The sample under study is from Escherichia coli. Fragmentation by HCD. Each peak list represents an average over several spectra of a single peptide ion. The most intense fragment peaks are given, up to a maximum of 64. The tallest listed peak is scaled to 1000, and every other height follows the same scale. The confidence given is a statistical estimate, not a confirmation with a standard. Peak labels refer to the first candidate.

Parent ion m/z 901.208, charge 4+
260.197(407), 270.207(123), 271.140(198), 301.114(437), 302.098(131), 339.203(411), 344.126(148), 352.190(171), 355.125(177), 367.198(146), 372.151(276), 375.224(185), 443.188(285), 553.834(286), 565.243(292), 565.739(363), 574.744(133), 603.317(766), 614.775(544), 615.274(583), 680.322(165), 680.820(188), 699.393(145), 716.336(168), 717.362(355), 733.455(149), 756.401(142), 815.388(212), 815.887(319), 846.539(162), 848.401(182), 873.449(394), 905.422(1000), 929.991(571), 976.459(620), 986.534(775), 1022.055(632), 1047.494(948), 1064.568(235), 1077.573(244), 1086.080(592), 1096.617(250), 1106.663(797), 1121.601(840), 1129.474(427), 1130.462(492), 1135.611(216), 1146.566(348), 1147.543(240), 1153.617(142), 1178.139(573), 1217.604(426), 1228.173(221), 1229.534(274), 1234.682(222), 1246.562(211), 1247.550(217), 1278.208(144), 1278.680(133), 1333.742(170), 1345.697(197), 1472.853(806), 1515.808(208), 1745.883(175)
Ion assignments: 260.197 -> y(2) +LK, 375.224 -> y(3) +D, 603.317 -> y(5) +PM, 717.362 -> y(6) +N, 848.401 -> y(7) +M, 905.422 -> y(8) +G, 976.459 -> y(9) +A, 1047.494 -> y(10) +A, 1146.566 -> y(11) +V, 1217.604 -> y(12) +A, 1345.697 -> y(13) +K, 1515.808 -> y(15) +GL, 1745.883 -> y(17) +TE, 873.449 -> y(17)(2+), 929.991 -> y(18)(2+) +I, 986.534 -> y(19)(2+) +I, 1022.055 -> y(20)(2+) +A, 1086.080 -> y(21)(2+) +Q, 1121.601 -> y(22)(2+) +A, 1178.139 -> y(23)(2+) +L, 302.098 -> b(3) +AN(+0.98)D, 1247.550 -> b(14), 1077.573 -> y(21)-NH3(2+), 355.125 -> b(4)-H2O, 1130.462 -> b(13)-H2O, 1229.534 -> b(14)-H2O, 271.140 -> int. AQA, 301.114 -> int. AGDG, 344.126 -> int. PMD
Call: AN(+0.98)DAAGDGTTTATVLAQAIITEGLKAVAAGMNPMDLK, 0.99
Modifications: deamidation on N2
Explained intensity: 57%
Bonds covered: 20 of 36
Taxon: Escherichia coli
Residues whose order the peaks leave open: A1-D3, A4-V14, T21-E22, G23-L24, P33-M34, L36-K37